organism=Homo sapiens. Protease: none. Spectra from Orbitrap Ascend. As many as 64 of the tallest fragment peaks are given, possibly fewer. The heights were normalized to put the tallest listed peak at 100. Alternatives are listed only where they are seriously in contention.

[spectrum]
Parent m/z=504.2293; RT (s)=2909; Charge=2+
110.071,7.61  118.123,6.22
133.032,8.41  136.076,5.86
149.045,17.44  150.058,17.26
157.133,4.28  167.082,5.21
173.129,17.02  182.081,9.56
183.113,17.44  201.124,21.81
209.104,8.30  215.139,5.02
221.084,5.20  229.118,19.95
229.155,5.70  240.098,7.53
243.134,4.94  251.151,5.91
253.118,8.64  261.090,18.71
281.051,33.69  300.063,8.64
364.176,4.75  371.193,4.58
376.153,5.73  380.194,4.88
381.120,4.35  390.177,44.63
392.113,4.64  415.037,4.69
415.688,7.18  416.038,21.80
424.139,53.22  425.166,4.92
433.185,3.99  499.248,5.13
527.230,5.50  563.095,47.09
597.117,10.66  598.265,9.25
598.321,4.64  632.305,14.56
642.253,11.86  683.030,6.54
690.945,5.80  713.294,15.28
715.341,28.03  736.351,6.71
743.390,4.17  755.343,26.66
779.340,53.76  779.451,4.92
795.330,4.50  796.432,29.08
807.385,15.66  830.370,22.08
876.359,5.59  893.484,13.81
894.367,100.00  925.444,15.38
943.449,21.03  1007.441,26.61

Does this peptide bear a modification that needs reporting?
Yes, report oxidation on M3.

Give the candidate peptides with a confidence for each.
LDM[Oxidation]EIHAY
Estimated confidence: secure, 99%
Alternative assignments: none close

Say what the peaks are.
894.367 = y7, 779.340 = y6, 390.177 = y3, 715.341 = y6-CH4SO, 755.343 = b6, 830.370 = y7-CH4SO, 201.124 = a2, 229.118 = b2, 632.305 = y5, 182.081 = y1, 253.118 = y2, 110.071 = H immonium, 136.076 = Y immonium, 376.153 = b3, 876.359 = y7-H2O, 527.230 = int. M[Oxidation]EIH, 380.194 = int. EIH, 392.113 = int. DM[Oxidation]E

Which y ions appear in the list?
y1, y2, y3, y5, y6 and y7.

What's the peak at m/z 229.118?
The peak at m/z 229.118 belongs to b2, i.e. the first 2 residues (LD), charge 1+.